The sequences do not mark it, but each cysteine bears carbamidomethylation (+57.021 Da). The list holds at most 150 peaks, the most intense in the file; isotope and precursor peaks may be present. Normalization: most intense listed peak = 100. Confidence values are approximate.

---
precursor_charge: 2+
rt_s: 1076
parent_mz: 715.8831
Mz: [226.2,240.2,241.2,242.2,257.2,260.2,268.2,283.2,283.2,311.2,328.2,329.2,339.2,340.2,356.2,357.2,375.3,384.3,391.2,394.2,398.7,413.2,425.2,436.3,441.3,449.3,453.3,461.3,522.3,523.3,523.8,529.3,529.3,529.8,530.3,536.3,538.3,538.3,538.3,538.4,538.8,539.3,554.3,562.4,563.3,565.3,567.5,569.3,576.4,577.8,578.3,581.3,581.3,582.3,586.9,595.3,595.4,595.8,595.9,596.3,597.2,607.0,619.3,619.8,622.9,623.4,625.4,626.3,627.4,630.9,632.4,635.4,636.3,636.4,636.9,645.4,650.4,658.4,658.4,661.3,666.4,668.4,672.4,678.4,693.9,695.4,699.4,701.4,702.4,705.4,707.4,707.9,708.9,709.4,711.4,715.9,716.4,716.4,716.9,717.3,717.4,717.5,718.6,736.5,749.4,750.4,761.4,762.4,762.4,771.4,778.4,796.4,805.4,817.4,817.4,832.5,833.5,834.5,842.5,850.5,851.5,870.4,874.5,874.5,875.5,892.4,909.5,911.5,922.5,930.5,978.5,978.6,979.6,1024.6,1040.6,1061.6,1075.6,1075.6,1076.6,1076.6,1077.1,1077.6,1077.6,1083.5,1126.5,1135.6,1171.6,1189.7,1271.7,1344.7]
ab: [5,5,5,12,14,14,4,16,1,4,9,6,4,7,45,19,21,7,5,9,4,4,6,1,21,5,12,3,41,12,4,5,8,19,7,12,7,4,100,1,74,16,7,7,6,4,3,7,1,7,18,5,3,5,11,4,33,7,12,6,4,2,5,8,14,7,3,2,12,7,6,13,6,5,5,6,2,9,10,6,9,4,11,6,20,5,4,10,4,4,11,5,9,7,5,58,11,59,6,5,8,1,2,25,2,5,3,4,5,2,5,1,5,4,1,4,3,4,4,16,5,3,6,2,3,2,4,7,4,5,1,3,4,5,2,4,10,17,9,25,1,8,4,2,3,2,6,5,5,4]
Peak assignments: b3 = 242.2, y2 = 260.2, a4 = 328.2, b4-NH3 = 339.2, b4 = 356.2, y3 = 375.3, b5-NH3 = 436.3, b5 = 453.3, y4 = 522.3, y4 iso1 = 523.3, y9^2 = 538.3, b6 = 581.3, y10^2 = 595.4, y5 = 635.4, y5 iso1 = 636.3, y12^2 = 666.4, b7-NH3 = 678.4, b7 = 695.4, y6 = 736.5, b8-H2O = 778.4, b8 = 796.4, y7-H2O = 832.5, y7 = 850.5, y7 iso1 = 851.5, b9 = 909.5, y8 = 978.6, y9 = 1075.6, y9 iso1 = 1076.6, y10 = 1189.7
First choice: VAANPQNTIFDIK (99%)
Modified residues: none; Error: -3.4 ppm; Explained intensity: 32%; Bonds covered: 10 of 12; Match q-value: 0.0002; Protein: Endoplasmic reticulum chaperone BiP (KAR2, P16474); Residues: 105-117; Measured neutral mass: 1429.752 Da; Cleavage: one end was not made by the enzyme; Order not fixed by the main ion series: I12-K13

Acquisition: The sample comes from Saccharomyces cerevisiae. Conditions of this sample: strain: BY4741; material: isolated vacuoles; genotype: wild type; time: stationary phase. Peptides were produced with trypsin as the protease. Fragment tolerance: 0.5 m/z.